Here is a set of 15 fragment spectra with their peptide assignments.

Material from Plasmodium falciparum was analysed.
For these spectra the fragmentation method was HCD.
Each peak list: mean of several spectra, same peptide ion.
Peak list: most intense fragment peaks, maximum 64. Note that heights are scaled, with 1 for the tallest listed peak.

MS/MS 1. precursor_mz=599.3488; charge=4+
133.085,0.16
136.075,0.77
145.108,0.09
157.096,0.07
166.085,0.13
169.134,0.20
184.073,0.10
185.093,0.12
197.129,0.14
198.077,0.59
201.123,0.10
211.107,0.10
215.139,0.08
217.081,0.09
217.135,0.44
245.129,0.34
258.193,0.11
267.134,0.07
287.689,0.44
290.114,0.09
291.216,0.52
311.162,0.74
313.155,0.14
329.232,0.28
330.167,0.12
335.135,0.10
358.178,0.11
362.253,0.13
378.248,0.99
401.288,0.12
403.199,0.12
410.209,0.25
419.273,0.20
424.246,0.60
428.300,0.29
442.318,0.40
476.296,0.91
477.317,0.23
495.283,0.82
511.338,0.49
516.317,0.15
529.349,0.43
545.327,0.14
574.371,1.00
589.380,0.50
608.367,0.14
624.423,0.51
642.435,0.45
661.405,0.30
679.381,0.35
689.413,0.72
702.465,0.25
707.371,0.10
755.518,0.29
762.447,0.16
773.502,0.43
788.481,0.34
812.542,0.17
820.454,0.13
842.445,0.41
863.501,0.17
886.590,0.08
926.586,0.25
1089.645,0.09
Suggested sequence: [iTRAQ4plex]-LAISLLGNYLTDLTTSPVSK[iTRAQ4plex]
Chance of being right: 99%
Modifications: an iTRAQ 4-plex tag on the N-terminus and an iTRAQ 4-plex tag on K20
Calculated mass: 2393.3661 Da
Peak annotations: {"y1": 291.216, "y2": 378.248, "y3": 477.317, "y4": 574.371, "y4++": 287.689, "y5": 661.405, "y6": 762.447, "y7": 863.501, "b1": 258.193, "b2": 329.232, "b3": 442.318, "b4": 529.349, "b5": 642.435, "b6": 755.518, "b7": 812.542, "b8": 926.586, "b9": 1089.645, "b4-H2O": 511.338, "b5-H2O": 624.423, "internal SP-CO": 157.096, "internal PV-CO": 169.134, "internal SP": 185.093, "internal PV": 197.129, "internal IS": 201.123, "internal LT": 215.139, "internal TD": 217.081, "internal LTD": 330.167, "internal GNY": 335.135, "Imm-Y": 136.075, "tag ion": 145.108}

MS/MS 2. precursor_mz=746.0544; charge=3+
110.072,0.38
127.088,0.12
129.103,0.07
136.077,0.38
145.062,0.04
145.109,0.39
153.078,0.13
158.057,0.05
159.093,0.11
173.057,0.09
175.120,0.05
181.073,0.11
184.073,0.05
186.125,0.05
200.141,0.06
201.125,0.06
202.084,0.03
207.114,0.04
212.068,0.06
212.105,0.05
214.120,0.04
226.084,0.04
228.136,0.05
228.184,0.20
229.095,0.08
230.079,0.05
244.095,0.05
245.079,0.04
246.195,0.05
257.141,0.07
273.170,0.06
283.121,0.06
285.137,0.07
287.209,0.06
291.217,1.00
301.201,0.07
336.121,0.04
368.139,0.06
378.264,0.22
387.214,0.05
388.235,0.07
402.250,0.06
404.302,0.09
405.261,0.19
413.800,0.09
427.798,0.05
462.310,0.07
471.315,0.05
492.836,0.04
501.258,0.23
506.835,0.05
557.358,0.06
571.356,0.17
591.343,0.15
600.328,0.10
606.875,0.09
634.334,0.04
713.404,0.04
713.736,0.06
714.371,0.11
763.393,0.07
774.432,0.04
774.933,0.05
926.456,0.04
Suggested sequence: [iTRAQ4plex]-K[iTRAQ4plex]RLS[Phospho]VSAEAYGDWNK[iTRAQ4plex]
Chance of being right: 98%
Modifications: an iTRAQ 4-plex tag on the N-terminus, an iTRAQ 4-plex tag on K1, phosphorylation on S4 and an iTRAQ 4-plex tag on K15
Calculated mass: 2235.1415 Da
Peak annotations: {"y1": 291.217, "y2": 405.261, "y3": 591.343, "y5": 763.393, "y6": 926.456, "b2++": 287.209, "y2-NH3": 388.235, "b4-H3PO4++": 378.264, "b5-H3PO4++": 427.798, "b6-H3PO4++": 471.315, "b7-H3PO4++": 506.835, "b8-H3PO4++": 571.356, "b9-H3PO4++": 606.875, "b12-H3PO4++": 774.432, "precursor-H3PO4+++": 713.404, "internal GD-CO": 145.062, "internal GD": 173.057, "internal YGD": 336.121, "Imm-Y": 136.077, "Imm-W": 159.093, "tag ion": 145.109, "precursor-H3PO4+++ iso1": 713.736, "b12-H3PO4++ iso1": 774.933}

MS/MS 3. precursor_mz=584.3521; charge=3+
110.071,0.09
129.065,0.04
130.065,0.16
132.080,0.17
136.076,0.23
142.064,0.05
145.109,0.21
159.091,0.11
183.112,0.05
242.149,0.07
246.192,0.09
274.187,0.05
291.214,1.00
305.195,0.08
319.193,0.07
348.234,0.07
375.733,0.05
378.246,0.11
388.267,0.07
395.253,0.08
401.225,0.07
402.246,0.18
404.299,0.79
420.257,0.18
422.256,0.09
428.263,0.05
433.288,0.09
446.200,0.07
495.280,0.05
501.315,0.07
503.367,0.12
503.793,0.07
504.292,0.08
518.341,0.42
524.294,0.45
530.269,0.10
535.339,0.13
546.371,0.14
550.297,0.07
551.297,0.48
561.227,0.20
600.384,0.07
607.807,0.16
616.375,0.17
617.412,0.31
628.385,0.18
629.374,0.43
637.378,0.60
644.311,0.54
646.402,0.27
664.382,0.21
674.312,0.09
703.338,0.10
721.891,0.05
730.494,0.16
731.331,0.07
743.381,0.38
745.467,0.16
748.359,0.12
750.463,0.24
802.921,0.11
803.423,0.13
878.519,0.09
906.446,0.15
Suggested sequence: [iTRAQ4plex]-LHEILQQVQNLK[iTRAQ4plex]
Chance of being right: 99%
Modifications: an iTRAQ 4-plex tag on the N-terminus and an iTRAQ 4-plex tag on K12
Calculated mass: 1750.0345 Da
Peak annotations: {"y1": 291.214, "y2": 404.299, "y3": 518.341, "y4": 646.402, "y5": 745.467, "b2": 395.253, "b3": 524.294, "b4": 637.378, "b4++": 319.193, "b5": 750.463, "b5++": 375.733, "b6": 878.519, "b7++": 503.793, "y1-NH3": 274.187, "y4-H2O": 628.385, "y4-NH3": 629.374, "b7-NH3++": 495.280, "internal LQ": 242.149, "Imm-H": 110.071, "tag ion": 145.109, "b7++ iso1": 504.292}

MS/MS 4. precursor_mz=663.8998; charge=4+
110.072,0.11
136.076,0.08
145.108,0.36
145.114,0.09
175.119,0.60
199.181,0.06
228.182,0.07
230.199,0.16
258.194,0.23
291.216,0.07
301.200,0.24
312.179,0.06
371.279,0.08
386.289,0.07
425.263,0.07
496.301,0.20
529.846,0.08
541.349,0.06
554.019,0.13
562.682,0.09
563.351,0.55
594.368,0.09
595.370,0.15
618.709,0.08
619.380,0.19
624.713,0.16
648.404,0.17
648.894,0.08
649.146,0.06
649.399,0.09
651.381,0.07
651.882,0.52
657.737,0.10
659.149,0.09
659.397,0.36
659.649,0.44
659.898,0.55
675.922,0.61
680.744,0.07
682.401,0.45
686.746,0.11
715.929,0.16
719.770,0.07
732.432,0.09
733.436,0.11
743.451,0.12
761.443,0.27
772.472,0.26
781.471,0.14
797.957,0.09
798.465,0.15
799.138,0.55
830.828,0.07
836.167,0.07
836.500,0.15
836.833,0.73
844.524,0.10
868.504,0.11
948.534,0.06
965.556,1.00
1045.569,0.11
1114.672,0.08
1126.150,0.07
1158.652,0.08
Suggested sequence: [iTRAQ4plex]-ILSTLNK[iTRAQ4plex]EDLK[iTRAQ4plex]PSVSVALHR
Chance of being right: 99%
Modifications: an iTRAQ 4-plex tag on the N-terminus, an iTRAQ 4-plex tag on K7 and an iTRAQ 4-plex tag on K11
Calculated mass: 2651.5700 Da
Peak annotations: {"y1": 175.119, "y2": 312.179, "y3": 425.263, "y4": 496.301, "y5": 595.370, "y6": 682.401, "y7": 781.471, "y8": 868.504, "y9": 965.556, "y10++": 619.380, "y11++": 675.922, "y12++": 733.436, "y13++": 797.957, "y17+++": 732.432, "y18+++": 761.443, "y19+++": 799.138, "b1": 258.194, "b2": 371.279, "b7++": 529.846, "b8++": 594.368, "b9++": 651.882, "b11++": 844.524, "b11+++": 563.351, "b13+++": 624.713, "b14+++": 657.737, "b15+++": 686.746, "b16+++": 719.770, "b17++": 1114.672, "b17+++": 743.451, "y9-NH3": 948.534, "b4-H2O": 541.349, "a1": 230.199, "precursor-H2O++++": 659.397, "precursor-NH3++++": 659.649, "internal LK[iTRAQ4plex]": 386.289, "Imm-H": 110.072, "tag ion": 145.108, "precursor-NH3++++ iso1": 659.898, "y13++ iso1": 798.465}

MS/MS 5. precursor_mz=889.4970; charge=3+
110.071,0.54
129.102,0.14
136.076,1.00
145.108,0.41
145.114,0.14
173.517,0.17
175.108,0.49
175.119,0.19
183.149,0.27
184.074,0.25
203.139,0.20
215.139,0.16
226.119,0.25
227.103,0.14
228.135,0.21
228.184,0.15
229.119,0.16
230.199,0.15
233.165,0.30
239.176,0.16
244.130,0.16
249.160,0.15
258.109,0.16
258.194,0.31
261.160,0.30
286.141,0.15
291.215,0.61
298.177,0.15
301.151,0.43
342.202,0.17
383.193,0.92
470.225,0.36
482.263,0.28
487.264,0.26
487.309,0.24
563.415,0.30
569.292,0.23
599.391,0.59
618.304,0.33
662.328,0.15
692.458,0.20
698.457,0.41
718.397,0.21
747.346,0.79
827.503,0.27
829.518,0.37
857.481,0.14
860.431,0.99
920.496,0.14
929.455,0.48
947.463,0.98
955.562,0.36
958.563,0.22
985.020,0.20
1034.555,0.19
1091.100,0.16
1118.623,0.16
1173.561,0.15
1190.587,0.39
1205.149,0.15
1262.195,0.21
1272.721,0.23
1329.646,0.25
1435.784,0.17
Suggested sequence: [iTRAQ4plex]-LLDLVEQYIYSNIEHEK[iTRAQ4plex]K[iTRAQ4plex]
Chance of being right: 99%
Modifications: an iTRAQ 4-plex tag on the N-terminus, an iTRAQ 4-plex tag on K17 and an iTRAQ 4-plex tag on K18
Calculated mass: 2665.4692 Da
Peak annotations: {"y1": 291.215, "y2": 563.415, "y3": 692.458, "y4": 829.518, "y5": 958.563, "y8": 1272.721, "y9": 1435.784, "y9++": 718.397, "y12++": 920.496, "y13++": 985.020, "y14++": 1034.555, "y15++": 1091.100, "y17++": 1205.149, "b1": 258.194, "b4": 599.391, "b5": 698.457, "b6": 827.503, "b7": 955.562, "b8": 1118.623, "a1": 230.199, "internal LDL": 342.202, "Imm-H": 110.071, "Imm-Y": 136.076, "tag ion": 145.108}

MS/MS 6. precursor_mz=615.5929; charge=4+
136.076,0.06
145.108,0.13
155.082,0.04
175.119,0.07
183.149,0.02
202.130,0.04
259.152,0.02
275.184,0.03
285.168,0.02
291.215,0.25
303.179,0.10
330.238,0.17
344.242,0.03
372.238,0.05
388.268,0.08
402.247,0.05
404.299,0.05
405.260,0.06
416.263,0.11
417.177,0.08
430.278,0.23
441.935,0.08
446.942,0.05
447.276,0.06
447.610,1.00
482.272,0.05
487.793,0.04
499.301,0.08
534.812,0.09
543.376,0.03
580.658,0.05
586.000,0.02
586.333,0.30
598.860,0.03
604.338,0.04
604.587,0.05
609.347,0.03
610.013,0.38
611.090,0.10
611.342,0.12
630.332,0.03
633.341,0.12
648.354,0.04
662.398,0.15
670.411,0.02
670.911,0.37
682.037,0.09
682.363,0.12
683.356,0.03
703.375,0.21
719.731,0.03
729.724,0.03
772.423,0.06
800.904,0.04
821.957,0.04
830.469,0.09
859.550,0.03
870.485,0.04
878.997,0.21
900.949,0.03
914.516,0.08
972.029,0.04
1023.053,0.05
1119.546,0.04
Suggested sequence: [iTRAQ4plex]-GTITDAPGFDPLRDAEVLRK[iTRAQ4plex]
Chance of being right: 99%
Modifications: an iTRAQ 4-plex tag on the N-terminus and an iTRAQ 4-plex tag on K20
Calculated mass: 2458.3424 Da
Peak annotations: {"y1": 291.215, "y4++": 330.238, "y6": 859.550, "y6++": 430.278, "y7++": 487.793, "y10++": 670.911, "y10+++": 447.610, "y13++": 830.469, "y14++": 878.997, "y14+++": 586.333, "y15++": 914.516, "y15+++": 610.013, "y16++": 972.029, "y16+++": 648.354, "y17+++": 682.037, "y18+++": 719.731, "b1": 202.130, "b2": 303.179, "b3": 416.263, "b6": 703.375, "b10": 1119.546, "b14++": 800.904, "b16++": 900.949, "y3-NH3": 543.376, "y10-NH3++": 662.398, "y13-NH3++": 821.957, "y14-NH3++": 870.485, "b2-H2O": 285.168, "b4-H2O": 499.301, "a2": 275.184, "a3": 388.268, "precursor-H2O++++": 611.090, "precursor-NH3++++": 611.342, "internal PG": 155.082, "internal PGFD": 417.177, "internal DPLR": 482.272, "tag ion": 145.108, "y17+++ iso1": 682.363}

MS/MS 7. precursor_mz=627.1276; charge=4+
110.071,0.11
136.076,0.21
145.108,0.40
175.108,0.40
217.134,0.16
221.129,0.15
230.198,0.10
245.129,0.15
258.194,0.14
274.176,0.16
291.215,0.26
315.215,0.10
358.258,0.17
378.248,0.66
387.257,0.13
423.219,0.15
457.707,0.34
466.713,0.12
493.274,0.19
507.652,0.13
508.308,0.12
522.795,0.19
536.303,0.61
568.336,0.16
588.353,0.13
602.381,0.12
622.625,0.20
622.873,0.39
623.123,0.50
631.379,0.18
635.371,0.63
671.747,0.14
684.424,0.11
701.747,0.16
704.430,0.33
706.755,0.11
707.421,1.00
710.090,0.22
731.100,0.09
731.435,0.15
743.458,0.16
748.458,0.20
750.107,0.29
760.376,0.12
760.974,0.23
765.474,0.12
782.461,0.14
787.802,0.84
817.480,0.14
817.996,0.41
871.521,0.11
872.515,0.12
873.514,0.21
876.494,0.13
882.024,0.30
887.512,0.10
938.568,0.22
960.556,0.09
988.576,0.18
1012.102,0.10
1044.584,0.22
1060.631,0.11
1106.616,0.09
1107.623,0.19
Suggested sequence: [iTRAQ4plex]-LGAPFLQNLK[iTRAQ4plex]EQLK[iTRAQ4plex]DSK[iTRAQ4plex]
Chance of being right: 99%
Modifications: an iTRAQ 4-plex tag on the N-terminus, an iTRAQ 4-plex tag on K10, an iTRAQ 4-plex tag on K14 and an iTRAQ 4-plex tag on K17
Calculated mass: 2504.4814 Da
Source protein: Ornithine aminotransferase (OAT, Q6LFH8)
Residues: 322-338
Peak annotations: {"y1": 291.215, "y2": 378.248, "y3": 493.274, "y4": 765.474, "y7++": 568.336, "y8++": 704.430, "y9++": 760.974, "y9+++": 507.652, "y10++": 817.996, "y11++": 882.024, "y11+++": 588.353, "y12++": 938.568, "y13++": 1012.102, "y14++": 1060.631, "y14+++": 707.421, "y15+++": 731.100, "y16+++": 750.107, "b1": 258.194, "b2": 315.215, "b6": 743.458, "b7": 871.521, "b14+++": 671.747, "b15+++": 710.090, "y11-NH3++": 873.514, "a1": 230.198, "a3": 358.258, "precursor-H2O++++": 622.625, "precursor-NH3++++": 622.873, "internal PF-CO": 217.134, "internal PF": 245.129, "tag ion": 145.108, "precursor-NH3++++ iso1": 623.123, "y15+++ iso1": 731.435, "b7 iso1": 872.515}

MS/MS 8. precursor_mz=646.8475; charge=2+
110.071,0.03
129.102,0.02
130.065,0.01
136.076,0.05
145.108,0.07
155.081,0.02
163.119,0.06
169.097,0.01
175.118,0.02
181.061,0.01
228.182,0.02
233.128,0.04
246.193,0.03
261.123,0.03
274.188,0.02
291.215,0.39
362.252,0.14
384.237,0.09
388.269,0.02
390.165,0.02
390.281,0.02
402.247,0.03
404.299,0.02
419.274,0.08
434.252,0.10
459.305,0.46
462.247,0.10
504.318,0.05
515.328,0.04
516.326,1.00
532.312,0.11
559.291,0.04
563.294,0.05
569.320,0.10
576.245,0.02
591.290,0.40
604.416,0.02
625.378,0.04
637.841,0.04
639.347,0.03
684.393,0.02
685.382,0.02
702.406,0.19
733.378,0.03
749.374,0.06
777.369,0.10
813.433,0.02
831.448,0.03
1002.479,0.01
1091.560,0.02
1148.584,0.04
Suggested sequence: [iTRAQ4plex]-GPYEWPGAK[iTRAQ4plex]
Chance of being right: 99%
Modifications: an iTRAQ 4-plex tag on the N-terminus and an iTRAQ 4-plex tag on K9
Calculated mass: 1291.6805 Da
Peak annotations: {"y1": 291.215, "y2": 362.252, "y3": 419.274, "y4": 516.326, "y5": 702.406, "y6": 831.448, "y8": 1091.560, "b3": 462.247, "b4": 591.290, "b5": 777.369, "b8": 1002.479, "y1-NH3": 274.188, "y3-NH3": 402.247, "y5-NH3": 685.382, "y6-H2O": 813.433, "a3": 434.252, "a4": 563.294, "a5": 749.374, "precursor-H2O++": 637.841, "internal PG": 155.081, "internal PY-CO": 233.128, "internal PY": 261.123, "internal PYE": 390.165, "internal PYEW": 576.245, "Imm-Y": 136.076, "tag ion": 145.108}

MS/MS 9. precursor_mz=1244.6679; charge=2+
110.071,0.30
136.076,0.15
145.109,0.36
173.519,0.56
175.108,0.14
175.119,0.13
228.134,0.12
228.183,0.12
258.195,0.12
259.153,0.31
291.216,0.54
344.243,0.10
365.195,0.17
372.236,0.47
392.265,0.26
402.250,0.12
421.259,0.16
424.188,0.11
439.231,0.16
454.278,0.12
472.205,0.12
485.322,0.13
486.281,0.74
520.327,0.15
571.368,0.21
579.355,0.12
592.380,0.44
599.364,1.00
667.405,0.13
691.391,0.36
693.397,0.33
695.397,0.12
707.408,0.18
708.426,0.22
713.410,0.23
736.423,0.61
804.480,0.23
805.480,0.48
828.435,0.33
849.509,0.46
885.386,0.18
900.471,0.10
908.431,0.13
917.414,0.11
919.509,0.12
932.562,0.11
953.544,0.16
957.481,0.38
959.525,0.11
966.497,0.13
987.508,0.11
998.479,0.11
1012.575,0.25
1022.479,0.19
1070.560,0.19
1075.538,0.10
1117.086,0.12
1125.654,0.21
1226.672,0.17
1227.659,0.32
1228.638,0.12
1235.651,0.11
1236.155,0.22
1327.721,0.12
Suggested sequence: [iTRAQ4plex]-LVSNHSLHETSSVFVDSLTK[iTRAQ4plex]
Chance of being right: 90%
Modifications: an iTRAQ 4-plex tag on the N-terminus and an iTRAQ 4-plex tag on K20
Calculated mass: 2487.3213 Da
Peak annotations: {"y1": 291.216, "y2": 392.265, "y4": 592.380, "y5": 707.408, "y7": 953.544, "y10": 1226.672, "y11": 1327.721, "b1": 258.195, "b5": 695.397, "y16-NH3++": 957.481, "a5": 667.405, "precursor-H2O++": 1235.651, "precursor-NH3++": 1236.155, "Imm-H": 110.071, "tag ion": 145.109}

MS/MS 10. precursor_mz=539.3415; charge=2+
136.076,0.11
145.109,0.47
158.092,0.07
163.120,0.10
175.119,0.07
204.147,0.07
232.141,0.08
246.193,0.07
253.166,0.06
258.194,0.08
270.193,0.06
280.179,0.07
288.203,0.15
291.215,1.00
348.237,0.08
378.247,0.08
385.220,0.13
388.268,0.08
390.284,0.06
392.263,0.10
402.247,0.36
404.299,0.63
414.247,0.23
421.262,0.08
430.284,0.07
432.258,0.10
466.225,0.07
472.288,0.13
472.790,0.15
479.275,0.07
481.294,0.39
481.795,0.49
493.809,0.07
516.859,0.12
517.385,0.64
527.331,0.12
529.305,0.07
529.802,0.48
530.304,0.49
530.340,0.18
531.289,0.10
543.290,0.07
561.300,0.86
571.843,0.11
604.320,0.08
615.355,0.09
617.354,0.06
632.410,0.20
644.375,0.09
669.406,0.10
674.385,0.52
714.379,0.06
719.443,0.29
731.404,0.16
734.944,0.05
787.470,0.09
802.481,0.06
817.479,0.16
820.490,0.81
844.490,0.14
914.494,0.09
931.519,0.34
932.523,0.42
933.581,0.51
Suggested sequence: [iTRAQ4plex]-ITSDILK[iTRAQ4plex]
Chance of being right: 99%
Modifications: an iTRAQ 4-plex tag on the N-terminus and an iTRAQ 4-plex tag on K7
Calculated mass: 1076.6685 Da
Peak annotations: {"y1": 291.215, "y2": 404.299, "y3": 517.385, "y4": 632.410, "y5": 719.443, "y6": 820.490, "b1": 258.194, "b4": 561.300, "b5": 674.385, "b6": 787.470, "y6-H2O": 802.481, "b4-H2O": 543.290, "precursor-H2O++": 530.340, "tag ion": 145.109}

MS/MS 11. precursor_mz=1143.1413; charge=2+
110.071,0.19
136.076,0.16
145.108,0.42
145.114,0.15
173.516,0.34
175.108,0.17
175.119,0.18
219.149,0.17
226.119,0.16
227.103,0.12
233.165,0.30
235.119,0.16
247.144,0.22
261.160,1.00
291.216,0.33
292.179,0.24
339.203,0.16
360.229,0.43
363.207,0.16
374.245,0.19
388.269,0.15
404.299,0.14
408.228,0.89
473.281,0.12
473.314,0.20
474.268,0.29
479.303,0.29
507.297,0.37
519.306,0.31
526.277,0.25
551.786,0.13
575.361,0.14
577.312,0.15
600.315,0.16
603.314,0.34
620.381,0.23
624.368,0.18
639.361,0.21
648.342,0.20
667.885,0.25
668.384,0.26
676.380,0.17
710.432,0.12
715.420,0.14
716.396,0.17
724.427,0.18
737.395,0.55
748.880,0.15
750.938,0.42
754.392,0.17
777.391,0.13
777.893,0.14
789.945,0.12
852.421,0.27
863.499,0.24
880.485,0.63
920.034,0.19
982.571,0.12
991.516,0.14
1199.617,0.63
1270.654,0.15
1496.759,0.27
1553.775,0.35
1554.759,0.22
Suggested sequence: [iTRAQ4plex]-LTDEIFQFIK[iTRAQ4plex]DENLK[iTRAQ4plex]
Chance of being right: 90%
Modifications: an iTRAQ 4-plex tag on the N-terminus, an iTRAQ 4-plex tag on K10 and an iTRAQ 4-plex tag on K15
Calculated mass: 2284.2680 Da
Peak annotations: {"y1": 291.216, "y2": 404.299, "b3": 474.268, "b4": 603.314, "b5": 716.396, "b7": 991.516, "y8-NH3++": 639.361, "tag ion": 145.108}

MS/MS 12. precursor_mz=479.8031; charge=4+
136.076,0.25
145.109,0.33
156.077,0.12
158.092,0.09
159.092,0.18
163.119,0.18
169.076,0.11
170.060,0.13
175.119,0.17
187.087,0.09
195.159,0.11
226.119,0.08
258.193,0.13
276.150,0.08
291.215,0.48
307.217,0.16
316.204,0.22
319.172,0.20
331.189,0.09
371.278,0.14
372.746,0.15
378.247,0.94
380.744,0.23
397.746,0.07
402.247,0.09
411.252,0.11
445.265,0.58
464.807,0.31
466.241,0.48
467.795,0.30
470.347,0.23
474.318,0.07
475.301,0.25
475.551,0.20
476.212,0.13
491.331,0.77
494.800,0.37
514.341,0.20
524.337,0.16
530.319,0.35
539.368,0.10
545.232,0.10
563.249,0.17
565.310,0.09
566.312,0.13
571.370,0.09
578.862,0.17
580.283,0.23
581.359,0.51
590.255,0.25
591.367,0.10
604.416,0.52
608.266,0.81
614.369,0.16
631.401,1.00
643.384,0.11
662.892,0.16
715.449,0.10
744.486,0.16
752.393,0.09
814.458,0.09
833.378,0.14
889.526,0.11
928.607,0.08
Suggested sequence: [iTRAQ4plex]-K[iTRAQ4plex]ITEEVAIIPSK[iTRAQ4plex]R
Chance of being right: 99%
Modifications: an iTRAQ 4-plex tag on the N-terminus, an iTRAQ 4-plex tag on K1 and an iTRAQ 4-plex tag on K12
Calculated mass: 1915.1832 Da
Peak annotations: {"y1": 175.119, "y4": 631.401, "y4++": 316.204, "y5": 744.486, "y5++": 372.746, "y7": 928.607, "y7++": 464.807, "y8++": 514.341, "y9++": 578.862, "b4++": 380.744, "b5": 889.526, "b5++": 445.265, "b6++": 494.800, "b7++": 530.319, "b12+++": 581.359, "y1-NH3": 158.092, "y4-NH3": 614.369, "b3-H2O++": 307.217, "precursor-H2O++++": 475.301, "precursor-NH3++++": 475.551, "tag ion": 145.109}

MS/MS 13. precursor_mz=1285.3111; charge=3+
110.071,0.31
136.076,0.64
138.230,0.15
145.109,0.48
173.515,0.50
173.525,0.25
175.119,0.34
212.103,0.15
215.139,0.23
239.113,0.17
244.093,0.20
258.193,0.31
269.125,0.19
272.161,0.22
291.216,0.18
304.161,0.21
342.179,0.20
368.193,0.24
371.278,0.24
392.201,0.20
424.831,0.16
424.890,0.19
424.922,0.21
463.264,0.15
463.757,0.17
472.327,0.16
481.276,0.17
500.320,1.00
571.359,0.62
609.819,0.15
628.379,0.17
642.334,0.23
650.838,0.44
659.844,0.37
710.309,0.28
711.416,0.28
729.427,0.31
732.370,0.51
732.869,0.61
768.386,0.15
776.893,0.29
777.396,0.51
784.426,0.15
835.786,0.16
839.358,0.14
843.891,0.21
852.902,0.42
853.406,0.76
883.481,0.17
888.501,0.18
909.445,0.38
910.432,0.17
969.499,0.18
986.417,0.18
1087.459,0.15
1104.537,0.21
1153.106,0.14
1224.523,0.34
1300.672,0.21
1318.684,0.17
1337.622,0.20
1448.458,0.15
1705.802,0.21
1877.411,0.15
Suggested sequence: [iTRAQ4plex]-ILEAGTGTGC[Carbamidomethyl]LTYALANSVLPNGVIHTFEYNEER
Chance of being right: 99%
Modifications: an iTRAQ 4-plex tag on the N-terminus and carbamidomethylation on C10
Calculated mass: 3852.9114 Da
Peak annotations: {"y1": 175.119, "y2": 304.161, "y5": 710.309, "y6": 839.358, "y7": 986.417, "y8": 1087.459, "y9": 1224.523, "y10": 1337.622, "y14++": 852.902, "y15++": 909.445, "b1": 258.193, "b2": 371.278, "b3": 500.320, "b4": 571.359, "b5": 628.379, "b6": 729.427, "b10": 1104.537, "b12": 1318.684, "y14-H2O++": 843.891, "b6-H2O": 711.416, "b12-H2O": 1300.672, "a3": 472.327, "internal PN": 212.103, "internal LT": 215.139, "internal HT": 239.113, "internal NE": 244.093, "internal PNG": 269.125, "internal PNGV": 368.193, "internal PNGVI": 481.276, "Imm-H": 110.071, "Imm-Y": 136.076, "tag ion": 145.109, "y14++ iso1": 853.406}

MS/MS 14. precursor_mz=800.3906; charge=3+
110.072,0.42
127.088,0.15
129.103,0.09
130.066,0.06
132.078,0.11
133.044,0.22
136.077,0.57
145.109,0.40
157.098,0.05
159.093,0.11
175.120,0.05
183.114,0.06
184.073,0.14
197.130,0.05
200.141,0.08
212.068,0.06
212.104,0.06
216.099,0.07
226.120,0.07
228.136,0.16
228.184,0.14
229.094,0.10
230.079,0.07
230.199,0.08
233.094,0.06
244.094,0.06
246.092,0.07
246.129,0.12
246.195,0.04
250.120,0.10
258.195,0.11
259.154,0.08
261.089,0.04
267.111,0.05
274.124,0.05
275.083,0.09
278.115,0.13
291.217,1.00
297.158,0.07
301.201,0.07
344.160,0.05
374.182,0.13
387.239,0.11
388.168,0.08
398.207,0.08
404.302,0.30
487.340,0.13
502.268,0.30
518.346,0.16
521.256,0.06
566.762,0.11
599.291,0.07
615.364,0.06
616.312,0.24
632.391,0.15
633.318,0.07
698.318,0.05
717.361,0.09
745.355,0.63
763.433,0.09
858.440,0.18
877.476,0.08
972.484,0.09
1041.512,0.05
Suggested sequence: [iTRAQ4plex]-IEDNELNC[Carbamidomethyl]LNYNMNNLK[iTRAQ4plex]
Chance of being right: 99%
Modifications: an iTRAQ 4-plex tag on the N-terminus, carbamidomethylation on C8 and an iTRAQ 4-plex tag on K17
Calculated mass: 2398.1501 Da
Peak annotations: {"y1": 291.217, "y2": 404.302, "y3": 518.346, "y4": 632.391, "y5": 763.433, "y6": 877.476, "y14+++": 633.318, "b1": 258.195, "b2": 387.239, "b3": 502.268, "b4": 616.312, "b5": 745.355, "b6": 858.440, "b7": 972.484, "y4-NH3": 615.364, "a1": 230.199, "a5": 717.361, "internal LN-CO": 200.141, "internal NE-CO": 216.099, "internal LN": 228.136, "internal NN": 229.094, "internal DN": 230.079, "internal NE": 244.094, "internal NM": 246.092, "internal C[Carbamidomethyl]L-CO": 246.129, "internal NY-CO": 250.120, "internal C[Carbamidomethyl]L": 274.124, "internal NC[Carbamidomethyl]": 275.083, "internal NY": 278.115, "internal LNC[Carbamidomethyl]": 388.168, "Imm-C(cam)": 133.044, "Imm-Y": 136.077, "tag ion": 145.109}

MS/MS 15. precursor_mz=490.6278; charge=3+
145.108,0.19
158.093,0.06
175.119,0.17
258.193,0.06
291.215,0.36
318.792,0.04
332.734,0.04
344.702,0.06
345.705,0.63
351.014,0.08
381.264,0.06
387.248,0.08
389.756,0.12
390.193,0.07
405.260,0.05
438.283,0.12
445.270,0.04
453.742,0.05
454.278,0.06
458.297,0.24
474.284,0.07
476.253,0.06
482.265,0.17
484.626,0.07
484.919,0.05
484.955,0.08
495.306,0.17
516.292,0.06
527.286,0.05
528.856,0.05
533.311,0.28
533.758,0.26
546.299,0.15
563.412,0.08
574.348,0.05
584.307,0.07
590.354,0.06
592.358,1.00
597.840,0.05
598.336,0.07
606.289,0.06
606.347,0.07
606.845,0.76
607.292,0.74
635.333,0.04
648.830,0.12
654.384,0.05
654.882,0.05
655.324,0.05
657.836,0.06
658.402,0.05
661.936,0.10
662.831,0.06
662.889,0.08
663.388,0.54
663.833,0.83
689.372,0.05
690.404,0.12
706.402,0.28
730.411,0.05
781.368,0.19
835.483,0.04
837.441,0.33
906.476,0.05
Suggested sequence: [iTRAQ4plex]-IFSAENTK[iTRAQ4plex]K[iTRAQ4plex]
Chance of being right: 99%
Modifications: an iTRAQ 4-plex tag on the N-terminus, an iTRAQ 4-plex tag on K8 and an iTRAQ 4-plex tag on K9
Calculated mass: 1468.8615 Da
Peak annotations: {"y1": 291.215, "y2": 563.412, "y3++": 332.734, "y4++": 389.756, "y5++": 454.278, "y7++": 533.311, "y8++": 606.845, "b1": 258.193, "b2": 405.260, "y5-H2O++": 445.270, "y8-H2O++": 597.840, "y8-NH3++": 598.336, "b2-H2O": 387.248, "b3-H2O": 474.284, "precursor-H2O+++": 484.626, "precursor-NH3+++": 484.955, "tag ion": 145.108}